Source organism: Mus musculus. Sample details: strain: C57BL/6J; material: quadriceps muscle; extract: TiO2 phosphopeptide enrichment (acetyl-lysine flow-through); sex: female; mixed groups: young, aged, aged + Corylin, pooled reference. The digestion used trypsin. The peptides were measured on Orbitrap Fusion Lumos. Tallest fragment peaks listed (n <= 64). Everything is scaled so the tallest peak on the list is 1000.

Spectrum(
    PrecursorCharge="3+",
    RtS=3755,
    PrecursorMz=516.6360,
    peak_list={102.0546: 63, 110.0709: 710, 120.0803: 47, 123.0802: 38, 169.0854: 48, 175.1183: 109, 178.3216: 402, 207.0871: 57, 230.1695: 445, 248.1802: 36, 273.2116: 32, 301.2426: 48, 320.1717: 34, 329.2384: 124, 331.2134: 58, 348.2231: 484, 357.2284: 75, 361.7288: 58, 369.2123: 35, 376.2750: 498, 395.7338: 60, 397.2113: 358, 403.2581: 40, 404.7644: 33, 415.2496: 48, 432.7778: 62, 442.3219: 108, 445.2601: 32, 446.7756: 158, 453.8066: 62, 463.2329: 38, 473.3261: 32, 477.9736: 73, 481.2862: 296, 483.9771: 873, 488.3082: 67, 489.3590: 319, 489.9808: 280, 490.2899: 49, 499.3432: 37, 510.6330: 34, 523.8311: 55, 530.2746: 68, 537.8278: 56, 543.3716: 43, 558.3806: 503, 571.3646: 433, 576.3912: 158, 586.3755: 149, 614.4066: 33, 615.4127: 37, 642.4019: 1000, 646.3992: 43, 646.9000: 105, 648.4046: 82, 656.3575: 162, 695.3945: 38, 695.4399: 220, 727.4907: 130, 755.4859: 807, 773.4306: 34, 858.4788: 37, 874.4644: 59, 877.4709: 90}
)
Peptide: [+229.1629]-VLEALHS[+79.9663]IK[+229.1629]
Certainty: 0.99
Modified residues: a TMT 6/10/11-plex tag on the N-terminus, phosphorylation on S7 and a TMT 6/10/11-plex tag on K9
Chemical formula: C62[13C]8H121N14[15N]2O20P
Precursor mass error: -1.8 ppm
Intensity explained: 74%
Precursor neutral mass: 1546.886 Da
Residues the ladder does not order: none
Assigned peaks:
376.2750,y1
489.3590,y2
656.3575,y3
397.2113,y4^2
329.2384,b1
442.3219,b2
571.3646,b3
642.4019,b4
755.4859,b5
446.7756,b6^2
530.2746,b7^2
558.3806,y3-H3PO4
320.1717,y3-NH3^2
695.4399,y4-H3PO4
348.2231,y4-H3PO4^2
404.7644,y5-H3PO4^2
481.2862,b7-H3PO4^2
537.8278,b8-H3PO4^2
301.2426,a1
543.3716,a3
614.4066,a4
727.4907,a5
483.9771,precursor-H3PO4^3
510.6330,precursor-H2O^3
102.0546,imm E
110.0709,imm H
230.1695,tag ion